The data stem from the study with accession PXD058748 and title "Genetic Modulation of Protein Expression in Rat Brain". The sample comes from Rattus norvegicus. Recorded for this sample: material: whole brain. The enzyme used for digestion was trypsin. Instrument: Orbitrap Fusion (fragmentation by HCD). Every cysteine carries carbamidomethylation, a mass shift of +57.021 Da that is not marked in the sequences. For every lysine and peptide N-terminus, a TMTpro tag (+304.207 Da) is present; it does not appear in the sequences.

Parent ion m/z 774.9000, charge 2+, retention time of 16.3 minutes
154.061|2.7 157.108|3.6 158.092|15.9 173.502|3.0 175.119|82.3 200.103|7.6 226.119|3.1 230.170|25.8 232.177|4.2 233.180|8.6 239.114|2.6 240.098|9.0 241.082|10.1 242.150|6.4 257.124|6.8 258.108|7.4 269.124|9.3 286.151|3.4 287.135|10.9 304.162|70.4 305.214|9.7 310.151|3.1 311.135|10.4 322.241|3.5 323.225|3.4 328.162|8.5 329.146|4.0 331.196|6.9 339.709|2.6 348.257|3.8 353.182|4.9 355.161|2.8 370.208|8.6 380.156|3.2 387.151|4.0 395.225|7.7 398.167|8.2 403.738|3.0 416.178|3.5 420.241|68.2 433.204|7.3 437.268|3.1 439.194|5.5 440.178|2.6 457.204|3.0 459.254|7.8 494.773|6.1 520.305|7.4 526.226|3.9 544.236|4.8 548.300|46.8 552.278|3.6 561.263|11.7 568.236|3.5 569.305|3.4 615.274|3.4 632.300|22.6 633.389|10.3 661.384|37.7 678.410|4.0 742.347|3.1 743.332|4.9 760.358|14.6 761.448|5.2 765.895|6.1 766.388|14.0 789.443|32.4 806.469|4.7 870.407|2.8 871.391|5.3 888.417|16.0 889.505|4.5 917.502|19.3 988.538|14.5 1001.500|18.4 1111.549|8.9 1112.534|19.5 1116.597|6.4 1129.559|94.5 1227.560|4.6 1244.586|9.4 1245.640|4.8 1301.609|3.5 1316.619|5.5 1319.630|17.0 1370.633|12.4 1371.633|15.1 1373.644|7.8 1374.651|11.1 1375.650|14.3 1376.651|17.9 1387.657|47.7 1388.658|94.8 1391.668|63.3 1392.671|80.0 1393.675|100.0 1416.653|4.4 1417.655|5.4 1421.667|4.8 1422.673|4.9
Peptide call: DQLQQAQEER, probability 0.99
Molecular formula: C57[13C]7H106N18[15N]2O24; Mass error: -0.6 ppm; Source protein: GRIP1-associated protein 1 (Gripap1, Q9JHZ4); Location: 566-575; Protein's organism: Rattus norvegicus; Neutral mass: 1547.785 Da
Peak identities:
- y1-H2O, 157.11
- y1-NH3, 158.09
- y1, 175.12
- int QA, 200.10
- int QE-H2O, 240.10
- int QL, 242.15
- int QQ, 257.12
- int QE, 258.11
- y2-H2O, 286.15
- y2-NH3, 287.14
- y2, 304.16
- tag ion, 305.21
- int AQE-H2O, 311.14
- int QQA, 328.16
- int AQE, 329.15
- int QLQ, 370.21
- int QEE, 387.15
- y3-NH3, 416.18
- b1, 420.24
- y3, 433.20
- int QAQE, 457.20
- a2, 520.31
- y4-NH3, 544.24
- b2, 548.30
- y4, 561.26
- y5-NH3, 615.27
- y5, 632.30
- a3, 633.39
- b3, 661.38
- y6-H2O, 742.35
- y6-NH3, 743.33
- y6, 760.36
- a4, 761.45
- precursor-H2O++, 765.90
- precursor-NH3++, 766.39
- b4, 789.44
- y7-H2O, 870.41
- y7-NH3, 871.39
- y7, 888.42
- a5, 889.51
- b5, 917.50
- b6, 988.54
- y8, 1001.50
- y9-H2O, 1111.55
- y9-NH3, 1112.53
- b7, 1116.60
- y9, 1129.56
- b8, 1245.64